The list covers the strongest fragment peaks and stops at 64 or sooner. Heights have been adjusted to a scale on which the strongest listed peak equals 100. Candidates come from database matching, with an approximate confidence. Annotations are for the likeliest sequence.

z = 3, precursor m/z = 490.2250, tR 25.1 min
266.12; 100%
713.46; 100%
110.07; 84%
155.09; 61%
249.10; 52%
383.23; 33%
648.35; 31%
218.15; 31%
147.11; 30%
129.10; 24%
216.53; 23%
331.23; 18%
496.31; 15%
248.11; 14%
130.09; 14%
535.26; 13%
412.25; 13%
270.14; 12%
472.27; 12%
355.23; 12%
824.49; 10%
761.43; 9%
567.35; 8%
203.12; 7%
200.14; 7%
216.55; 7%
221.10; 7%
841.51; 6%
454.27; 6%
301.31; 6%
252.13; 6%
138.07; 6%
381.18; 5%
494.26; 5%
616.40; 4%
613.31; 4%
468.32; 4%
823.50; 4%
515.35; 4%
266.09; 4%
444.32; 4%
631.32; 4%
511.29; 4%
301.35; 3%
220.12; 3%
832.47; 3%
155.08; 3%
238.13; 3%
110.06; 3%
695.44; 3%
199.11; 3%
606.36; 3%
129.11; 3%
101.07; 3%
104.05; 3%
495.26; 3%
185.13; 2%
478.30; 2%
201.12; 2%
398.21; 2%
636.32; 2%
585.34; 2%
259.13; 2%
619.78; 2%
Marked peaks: 147.11 y1+ +K; 398.21 y3+ +NH; 535.26 y4+ +H; 636.32 y5+ +T; 619.78 y10++; 129.10 y1-H2O+; 130.09 y1-NH3+; 203.12 a2+; 101.07 immonium Q; 104.05 immonium M; 110.07 immonium H
Interpretation: MVECQLETHNHK
Confidence: 0.90
Mods: none | Calculated mass: 1467.6599 Da | Error: -4.6 ppm | Explained intensity: 21% | Bond coverage: 5 of 11 | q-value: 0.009 | Taxon: Mus musculus

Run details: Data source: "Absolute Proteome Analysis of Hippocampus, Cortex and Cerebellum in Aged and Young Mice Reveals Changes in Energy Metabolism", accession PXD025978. Taxon: Mus musculus. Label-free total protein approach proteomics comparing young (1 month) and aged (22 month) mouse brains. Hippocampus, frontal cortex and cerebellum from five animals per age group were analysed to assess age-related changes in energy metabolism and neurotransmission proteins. Sample conditions: strain: C57BL/10J; extract: SDS lysate, MED FASP LysC and trypsin digest. Enzymatic digestion was performed using trypsin. Peptides were fragmented with HCD and the spectra were recorded on Q Exactive HF.